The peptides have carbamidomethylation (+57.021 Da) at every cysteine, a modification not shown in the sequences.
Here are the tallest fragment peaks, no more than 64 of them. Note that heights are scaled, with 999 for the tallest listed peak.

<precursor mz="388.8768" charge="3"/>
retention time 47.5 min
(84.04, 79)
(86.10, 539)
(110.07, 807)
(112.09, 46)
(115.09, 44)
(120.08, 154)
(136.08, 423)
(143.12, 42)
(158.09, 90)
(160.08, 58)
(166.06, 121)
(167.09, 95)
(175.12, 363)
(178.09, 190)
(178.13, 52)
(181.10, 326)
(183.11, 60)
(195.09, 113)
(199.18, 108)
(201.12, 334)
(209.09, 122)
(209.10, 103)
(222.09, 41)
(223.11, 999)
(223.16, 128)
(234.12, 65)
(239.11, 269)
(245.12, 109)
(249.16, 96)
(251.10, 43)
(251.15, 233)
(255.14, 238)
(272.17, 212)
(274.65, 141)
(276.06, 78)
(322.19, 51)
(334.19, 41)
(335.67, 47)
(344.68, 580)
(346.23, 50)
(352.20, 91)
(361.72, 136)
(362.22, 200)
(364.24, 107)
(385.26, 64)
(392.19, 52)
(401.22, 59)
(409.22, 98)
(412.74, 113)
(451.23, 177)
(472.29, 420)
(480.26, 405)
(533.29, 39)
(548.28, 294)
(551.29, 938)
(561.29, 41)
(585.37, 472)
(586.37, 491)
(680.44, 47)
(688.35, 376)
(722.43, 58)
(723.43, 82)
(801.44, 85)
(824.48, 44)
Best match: SYLLHAAFSR (0.99)
Chemical formula: C54H81N15O14
Precursor error: -0.1 ppm
Bonds covered: 7 of 9
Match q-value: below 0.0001
Protein match: SPRY domain-containing protein (TGME49_293060, A0A125YSA5)
Protein positions: 282-291
Taxon: Toxoplasma gondii
Peaks accounted for:
86.10  immonium L/I
110.07  immonium H
112.09  immonium R-17
120.08  immonium F
136.08  immonium Y
158.09  y1-17
175.12  y1
209.10  int. HA
223.11  a2
223.16  int. LH-28
245.12  y2-17
251.10  b2
251.15  int. LH
322.19  int. LHA
335.67  y6-18^2
344.68  y6^2
364.24  int. LLH
392.19  y3-17
401.22  y7^2
409.22  y3
480.26  y4
533.29  y5-18
551.29  y5
688.35  y6
801.44  y7

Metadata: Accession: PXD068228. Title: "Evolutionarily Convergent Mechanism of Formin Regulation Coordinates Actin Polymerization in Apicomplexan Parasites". Biological source: Toxoplasma gondii ME49. Sample conditions: strain: ME49; extract: in-gel tryptic digest. The sample was digested using trypsin. MS/MS acquired on Orbitrap Eclipse.